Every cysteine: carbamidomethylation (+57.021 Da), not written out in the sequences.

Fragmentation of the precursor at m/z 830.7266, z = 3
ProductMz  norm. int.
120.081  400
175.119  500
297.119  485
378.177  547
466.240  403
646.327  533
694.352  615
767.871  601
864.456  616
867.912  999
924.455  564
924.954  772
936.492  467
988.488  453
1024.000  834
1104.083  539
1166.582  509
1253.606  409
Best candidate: EANEAQIAEGADDNRFPVYPQR (0.90)
Modified residues: none
Molecular formula: C106H160N32O38
Theoretical neutral mass: 2489.1571 Da
Precursor error: +0.3 ppm
Explained intensity: 60%
Cleavages seen: 7 of 21
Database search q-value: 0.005
Precursor neutral mass: 2489.158 Da
Fragment annotation:
y1+ +R: 175.12
y10++: 646.33
y13++ +GAD: 767.87
y15++ +AE: 867.91
y16++ +I: 924.46
y17++ +Q: 988.49
y18++ +A: 1024.00
b3-H2O+: 297.12
imm. F: 120.08
y16++ iso1: 924.95

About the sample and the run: The sample: material: biological traces on historical clothing; extract: SDS-PAGE single band, trypsin digest. Enzyme: trypsin. For these measurements the instrument was Orbitrap Astral.